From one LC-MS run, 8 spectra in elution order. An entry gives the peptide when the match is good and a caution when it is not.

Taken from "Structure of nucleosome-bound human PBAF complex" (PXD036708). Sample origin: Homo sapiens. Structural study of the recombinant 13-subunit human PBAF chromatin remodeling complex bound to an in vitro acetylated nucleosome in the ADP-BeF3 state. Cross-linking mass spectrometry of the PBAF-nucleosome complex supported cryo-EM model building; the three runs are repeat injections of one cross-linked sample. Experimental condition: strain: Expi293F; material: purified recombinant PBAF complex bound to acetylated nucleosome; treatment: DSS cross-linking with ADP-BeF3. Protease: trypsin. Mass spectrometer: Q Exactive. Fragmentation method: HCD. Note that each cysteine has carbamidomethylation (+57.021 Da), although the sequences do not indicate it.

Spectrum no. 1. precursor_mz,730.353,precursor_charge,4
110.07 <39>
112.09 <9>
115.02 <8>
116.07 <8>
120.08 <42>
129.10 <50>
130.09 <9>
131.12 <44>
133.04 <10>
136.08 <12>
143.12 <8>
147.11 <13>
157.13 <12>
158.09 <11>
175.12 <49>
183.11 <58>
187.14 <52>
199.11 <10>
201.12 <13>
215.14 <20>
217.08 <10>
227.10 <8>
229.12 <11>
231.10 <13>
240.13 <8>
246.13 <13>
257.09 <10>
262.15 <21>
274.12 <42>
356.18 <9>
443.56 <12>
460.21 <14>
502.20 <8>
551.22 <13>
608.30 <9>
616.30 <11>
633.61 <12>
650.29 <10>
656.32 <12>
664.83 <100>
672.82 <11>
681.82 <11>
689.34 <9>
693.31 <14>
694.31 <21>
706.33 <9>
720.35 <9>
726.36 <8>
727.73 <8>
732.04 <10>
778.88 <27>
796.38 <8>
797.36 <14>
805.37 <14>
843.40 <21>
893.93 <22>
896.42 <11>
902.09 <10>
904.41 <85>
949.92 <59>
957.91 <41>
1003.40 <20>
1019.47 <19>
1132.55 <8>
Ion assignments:
y1 +R	175.12
y6	693.31
y11²⁺	616.30
y12²⁺ +P	664.83
y12³⁺	443.56
y14²⁺ +VE	778.88
y15²⁺ +E	843.40
y16²⁺ +T	893.93
y24³⁺	902.09
b2 +TL	215.14
b9	1019.47
b10 +I	1132.55
b12²⁺ +TE	681.82
y1-NH3	158.09
y12-NH3²⁺	656.32
y13-H2O²⁺	720.35
b11-H2O²⁺	608.30
b12-H2O²⁺	672.82
a2	187.14
imm(R-NH3)	112.09
Putative IDs:
1. TLDTAKEMEITEVEPPGRLDSSTQDR	fairly confident
Modifications: none | Monoisotopic mass: 2917.3975 Da | Bonds covered: 9 of 25 | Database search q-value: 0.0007 | Species: Homo sapiens

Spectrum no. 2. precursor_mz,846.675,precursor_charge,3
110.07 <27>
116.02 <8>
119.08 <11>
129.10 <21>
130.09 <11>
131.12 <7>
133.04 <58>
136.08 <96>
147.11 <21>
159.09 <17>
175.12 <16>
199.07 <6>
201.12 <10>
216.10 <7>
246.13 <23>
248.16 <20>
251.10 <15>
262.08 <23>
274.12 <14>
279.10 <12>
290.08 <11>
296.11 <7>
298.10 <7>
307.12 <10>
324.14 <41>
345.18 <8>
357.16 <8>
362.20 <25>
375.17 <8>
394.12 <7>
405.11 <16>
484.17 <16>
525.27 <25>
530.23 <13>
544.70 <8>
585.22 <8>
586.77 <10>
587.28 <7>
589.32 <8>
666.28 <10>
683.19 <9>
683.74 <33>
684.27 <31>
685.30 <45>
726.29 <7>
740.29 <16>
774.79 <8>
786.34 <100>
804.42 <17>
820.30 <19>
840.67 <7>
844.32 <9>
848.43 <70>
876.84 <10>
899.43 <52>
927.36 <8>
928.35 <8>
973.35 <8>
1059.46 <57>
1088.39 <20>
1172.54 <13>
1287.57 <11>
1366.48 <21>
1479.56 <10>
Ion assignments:
y1 +K	147.11
y2 +T	248.16
y3 +N	362.20
y4 +Y	525.27
y5 +C	685.30
y6 +T	786.34
y7 +I	899.43
y8 +C	1059.46
y8²⁺	530.23
y9 +L	1172.54
y9²⁺	586.77
y10 +D	1287.57
b2 +WH	324.14
b3 +C	484.17
b4 +T	585.22
b6 +VC	844.32
b8 +ED	1088.39
b8²⁺	544.70
b10 +YD	1366.48
b10²⁺	683.74
b11 +L	1479.56
b11²⁺	740.29
b12²⁺ +C	820.30
b13²⁺ +I	876.84
b14²⁺ +T	927.36
y1-H2O	129.10
y1-NH3	130.09
y3-NH3	345.18
b5-H2O	666.28
precursor-H2O³⁺	840.67
TV internal	201.12
NT internal	216.10
LC-CO internal	246.13
DY-CO internal	251.10
CT internal	262.08
LC internal	274.12
DY internal	279.10
CE internal	290.08
HC internal	298.10
CIT-H2O internal	357.16
CIT internal	375.17
DYD internal	394.12
CED internal	405.11
imm(H)	110.07
imm(C(cam))	133.04
imm(Y)	136.08
imm(W)	159.09
Putative IDs:
1. WHCTVCEDYDLCITCYNTK	confident
Modifications: only the fixed ones | Monoisotopic mass: 2537.0120 Da | Bonds covered: 15 of 18 | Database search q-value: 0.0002 | Species: Homo sapiens

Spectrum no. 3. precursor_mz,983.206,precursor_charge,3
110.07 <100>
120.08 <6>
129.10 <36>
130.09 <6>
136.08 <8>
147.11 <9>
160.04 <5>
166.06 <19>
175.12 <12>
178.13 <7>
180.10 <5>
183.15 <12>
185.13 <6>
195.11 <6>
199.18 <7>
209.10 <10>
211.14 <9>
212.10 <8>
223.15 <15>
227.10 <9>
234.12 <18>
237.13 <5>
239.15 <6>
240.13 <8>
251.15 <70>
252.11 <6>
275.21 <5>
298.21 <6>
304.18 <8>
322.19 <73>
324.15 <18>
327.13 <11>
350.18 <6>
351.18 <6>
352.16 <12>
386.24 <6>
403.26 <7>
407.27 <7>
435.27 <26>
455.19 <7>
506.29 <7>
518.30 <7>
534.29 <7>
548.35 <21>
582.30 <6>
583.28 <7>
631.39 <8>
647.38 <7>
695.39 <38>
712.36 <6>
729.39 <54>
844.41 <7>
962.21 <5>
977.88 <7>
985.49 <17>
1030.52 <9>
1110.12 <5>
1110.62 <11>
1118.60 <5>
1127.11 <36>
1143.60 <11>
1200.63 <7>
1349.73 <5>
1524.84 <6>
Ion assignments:
y1 +K	147.11
y2 +K	275.21
y3 +Q	403.26
y6 +PND	729.39
y7 +D	844.41
y9 +SV	1030.52
y10 +I	1143.60
y20²⁺	1127.11
y21²⁺ +M(ox)	1200.63
b2 +LH	251.15
b3 +A	322.19
b4 +L	435.27
b5 +L	548.35
b6 +M(ox)	695.39
b20²⁺	1110.12
y1-H2O	129.10
y1-NH3	130.09
y3-NH3	386.24
y6-NH3	712.36
y20-NH3²⁺	1118.60
b3-H2O	304.18
b6-CH4SO	631.39
a2	223.15
a4	407.27
PI-CO internal	183.15
AL internal	185.13
PP internal	195.11
HA internal	209.10
PI internal	211.14
PN internal	212.10
PE internal	227.10
HV internal	237.13
NH internal	252.11
ALL internal	298.21
PPE internal	324.15
DPN internal	327.13
NHV internal	351.18
PNDQ internal	455.19
PPEPI internal	534.29
PNDQK internal	583.28
PPEPII internal	647.38
imm(H)	110.07
b20²⁺ isotope	1110.62
Putative IDs:
1. LHALLM(ox)PPEPIIINHVISVDPNDQKK	confident
Modifications: oxidation on M6 | Monoisotopic mass: 2946.6001 Da | Bonds covered: 12 of 25 | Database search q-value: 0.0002 | Species: Homo sapiens

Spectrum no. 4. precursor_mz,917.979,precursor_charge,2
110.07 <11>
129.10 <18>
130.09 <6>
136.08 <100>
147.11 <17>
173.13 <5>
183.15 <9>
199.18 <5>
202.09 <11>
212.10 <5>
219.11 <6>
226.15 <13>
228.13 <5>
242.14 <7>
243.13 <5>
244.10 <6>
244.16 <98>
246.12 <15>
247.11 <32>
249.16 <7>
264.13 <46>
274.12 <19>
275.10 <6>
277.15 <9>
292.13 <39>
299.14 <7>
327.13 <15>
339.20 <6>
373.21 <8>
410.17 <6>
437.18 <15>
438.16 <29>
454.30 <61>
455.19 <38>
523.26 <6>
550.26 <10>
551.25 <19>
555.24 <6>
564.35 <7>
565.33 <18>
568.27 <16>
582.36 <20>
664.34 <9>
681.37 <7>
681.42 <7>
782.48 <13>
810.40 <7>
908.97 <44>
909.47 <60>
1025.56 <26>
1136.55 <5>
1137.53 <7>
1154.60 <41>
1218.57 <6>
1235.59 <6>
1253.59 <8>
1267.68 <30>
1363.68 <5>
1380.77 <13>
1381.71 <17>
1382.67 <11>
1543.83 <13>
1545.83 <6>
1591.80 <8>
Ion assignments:
y1 +K	147.11
y2 +P	244.16
y4 +PL	454.30
y5 +Q	582.36
y7 +TV	782.48
y9 +DQ	1025.56
y10 +E	1154.60
y11 +L	1267.68
y12 +L	1380.77
y13 +Y	1543.83
b2 +QY	292.13
b3 +Y	455.19
b4 +L	568.27
b6 +LE	810.40
b10	1253.59
b13 +QPL	1591.80
y1-H2O	129.10
y1-NH3	130.09
y2-H2O	226.15
y5-NH3	565.33
b2-H2O	274.12
b2-NH3	275.10
b3-H2O	437.18
b3-NH3	438.16
b4-H2O	550.26
b4-NH3	551.25
b5-NH3	664.34
b10-H2O	1235.59
a2	264.13
precursor-H2O²⁺	908.97
precursor-NH3²⁺	909.47
VQ internal	228.13
LE internal	243.13
YL-CO internal	249.16
YL internal	277.15
YY-CO internal	299.14
YY internal	327.13
QPL internal	339.20
imm(Y)	136.08
Putative IDs:
1. QYYLLEDQTVQPLPK	confident
Modifications: none | Monoisotopic mass: 1833.9513 Da | Bonds covered: 10 of 14 | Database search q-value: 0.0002 | Species: Homo sapiens

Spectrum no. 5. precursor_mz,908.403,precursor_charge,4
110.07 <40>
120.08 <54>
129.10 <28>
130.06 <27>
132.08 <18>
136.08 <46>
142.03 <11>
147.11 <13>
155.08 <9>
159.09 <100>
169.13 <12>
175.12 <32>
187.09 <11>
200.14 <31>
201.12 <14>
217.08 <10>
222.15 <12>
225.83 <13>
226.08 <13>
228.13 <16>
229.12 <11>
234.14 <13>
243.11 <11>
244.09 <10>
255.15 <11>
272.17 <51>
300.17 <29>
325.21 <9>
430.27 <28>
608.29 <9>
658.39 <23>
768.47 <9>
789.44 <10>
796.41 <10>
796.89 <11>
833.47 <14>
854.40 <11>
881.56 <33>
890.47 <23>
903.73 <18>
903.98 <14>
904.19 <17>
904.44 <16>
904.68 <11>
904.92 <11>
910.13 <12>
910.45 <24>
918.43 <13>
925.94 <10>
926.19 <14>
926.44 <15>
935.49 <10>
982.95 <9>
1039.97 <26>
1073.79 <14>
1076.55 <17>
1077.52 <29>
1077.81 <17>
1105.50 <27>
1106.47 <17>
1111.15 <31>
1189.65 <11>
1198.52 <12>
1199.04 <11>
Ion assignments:
y1 +R	175.12
y13²⁺	796.41
y15²⁺ +ED	918.43
y16²⁺ +E	982.95
y17²⁺ +N	1039.97
y18²⁺ +M	1105.50
y19²⁺ +W	1198.52
y27³⁺	1111.15
b2 +WI	300.17
a2	272.17
imm(F)	120.08
imm(Y)	136.08
imm(W)	159.09
Putative IDs:
1. WILDTDTFNEWMNEEDYEVNDDKNPVSRR	fairly confident
Modifications: none | Monoisotopic mass: 3629.6005 Da | Bonds covered: 8 of 28 | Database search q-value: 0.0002 | Species: Homo sapiens

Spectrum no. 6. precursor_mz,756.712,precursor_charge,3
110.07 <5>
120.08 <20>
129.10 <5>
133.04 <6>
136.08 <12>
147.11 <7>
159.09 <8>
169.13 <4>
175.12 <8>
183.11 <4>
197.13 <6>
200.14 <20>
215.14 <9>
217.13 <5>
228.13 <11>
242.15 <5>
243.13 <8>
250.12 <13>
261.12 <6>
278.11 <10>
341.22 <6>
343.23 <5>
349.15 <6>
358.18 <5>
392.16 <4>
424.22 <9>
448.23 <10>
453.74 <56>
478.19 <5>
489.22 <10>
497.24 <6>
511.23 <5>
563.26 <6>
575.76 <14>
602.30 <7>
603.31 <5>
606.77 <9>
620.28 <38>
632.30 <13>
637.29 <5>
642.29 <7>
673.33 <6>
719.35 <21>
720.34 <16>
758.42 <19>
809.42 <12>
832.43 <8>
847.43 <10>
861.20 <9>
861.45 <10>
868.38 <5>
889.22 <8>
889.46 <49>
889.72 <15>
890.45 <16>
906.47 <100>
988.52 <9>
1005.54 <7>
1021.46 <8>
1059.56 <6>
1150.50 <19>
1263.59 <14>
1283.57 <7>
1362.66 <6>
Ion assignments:
y1 +K	147.11
y7	809.42
y8 +P	906.47
y8²⁺	453.74
y9 +V	1005.54
b2 +EL	243.13
b8	1021.46
b9 +E	1150.50
b10 +L	1263.59
b11 +V	1362.66
y1-H2O	129.10
y9-NH3	988.52
a2	215.14
VP-CO internal	169.13
VP internal	197.13
NI-CO internal	200.14
NI internal	228.13
PY internal	261.12
PPY internal	358.18
PYM internal	392.16
PPYM internal	489.22
PPYMI internal	602.30
PPYMIA internal	673.33
imm(F)	120.08
imm(Y)	136.08
Putative IDs:
1. ELFQEM(ox)NIELVPPYMIASK	fairly confident
Modifications: oxidation on M6 | Monoisotopic mass: 2267.1218 Da | Bonds covered: 7 of 18 | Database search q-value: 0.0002 | Species: Homo sapiens
Probably mixed in: NYAEYQVCLAAVGLVGDLCR, charge 3, m/z 757.70; its peaks: y1 175.12, b2 278.11, b3 349.15, y3 448.23, b4 478.19, y4 563.26, y5 620.28, y6 719.35, y7 832.43, b7 868.38, y8 889.46, y10 1059.56, b11 1283.57

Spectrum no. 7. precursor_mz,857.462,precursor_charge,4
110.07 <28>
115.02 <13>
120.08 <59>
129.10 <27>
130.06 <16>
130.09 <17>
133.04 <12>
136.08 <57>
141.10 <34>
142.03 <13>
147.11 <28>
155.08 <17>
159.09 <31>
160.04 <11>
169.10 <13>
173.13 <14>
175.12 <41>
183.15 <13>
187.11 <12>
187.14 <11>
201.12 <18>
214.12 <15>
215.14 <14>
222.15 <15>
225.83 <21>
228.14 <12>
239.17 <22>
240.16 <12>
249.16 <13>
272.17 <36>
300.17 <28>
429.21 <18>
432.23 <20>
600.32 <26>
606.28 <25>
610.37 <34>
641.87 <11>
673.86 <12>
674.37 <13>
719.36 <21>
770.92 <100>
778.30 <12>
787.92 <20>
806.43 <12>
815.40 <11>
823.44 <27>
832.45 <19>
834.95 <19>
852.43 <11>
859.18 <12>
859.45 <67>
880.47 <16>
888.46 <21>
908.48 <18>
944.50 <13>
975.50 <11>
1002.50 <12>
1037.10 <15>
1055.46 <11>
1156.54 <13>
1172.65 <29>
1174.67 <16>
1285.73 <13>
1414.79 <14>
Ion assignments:
y1 +R	175.12
y6	610.37
y14²⁺	673.86
y16²⁺ +PP	770.92
y18²⁺ +GA	834.95
b7	600.32
AAA internal	214.12
GAV internal	228.14
imm(F)	120.08
y14²⁺ isotope	674.37
Putative IDs:
1. GAGGFPLPPLSPGGGAVAAALGAPPPPAGPGM(ox)LPGPALR	tentative

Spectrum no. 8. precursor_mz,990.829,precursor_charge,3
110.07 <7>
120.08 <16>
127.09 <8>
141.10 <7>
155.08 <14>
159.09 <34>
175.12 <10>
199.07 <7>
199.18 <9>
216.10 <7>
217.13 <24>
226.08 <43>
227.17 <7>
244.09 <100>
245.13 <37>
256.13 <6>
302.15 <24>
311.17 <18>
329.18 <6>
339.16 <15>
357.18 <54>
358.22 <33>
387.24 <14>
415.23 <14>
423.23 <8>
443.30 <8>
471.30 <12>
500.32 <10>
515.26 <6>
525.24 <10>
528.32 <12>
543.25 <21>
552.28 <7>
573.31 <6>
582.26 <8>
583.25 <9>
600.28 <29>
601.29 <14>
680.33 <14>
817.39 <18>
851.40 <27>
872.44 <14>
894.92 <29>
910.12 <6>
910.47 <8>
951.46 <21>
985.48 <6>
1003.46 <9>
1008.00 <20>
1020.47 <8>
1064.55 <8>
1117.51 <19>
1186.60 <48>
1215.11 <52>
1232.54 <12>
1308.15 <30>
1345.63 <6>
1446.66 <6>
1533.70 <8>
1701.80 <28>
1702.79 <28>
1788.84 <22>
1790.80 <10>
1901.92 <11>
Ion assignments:
y1 +R	175.12
y3 +FT	423.23
y4 +E	552.28
y5 +Q	680.33
y6 +H	817.39
y7 +W	1003.46
y8 +N	1117.51
b2 +EN	244.09
b3 +I	357.18
b4 +W	543.25
b5 +G	600.28
b2-H2O	226.08
b3-H2O	339.16
b4-H2O	525.24
b5-H2O	582.26
b5-NH3	583.25
a2	216.10
a3	329.18
a4	515.26
SPA internal	256.13
GPF internal	302.15
GPFL internal	415.23
PFLI internal	471.30
imm(H)	110.07
imm(F)	120.08
imm(W)	159.09
Putative IDs:
1. ENIWGPFLIISPASTLNNWHQEFTR	fairly confident
Modifications: none | Monoisotopic mass: 2969.4824 Da | Bonds covered: 11 of 24 | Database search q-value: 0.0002 | Species: Homo sapiens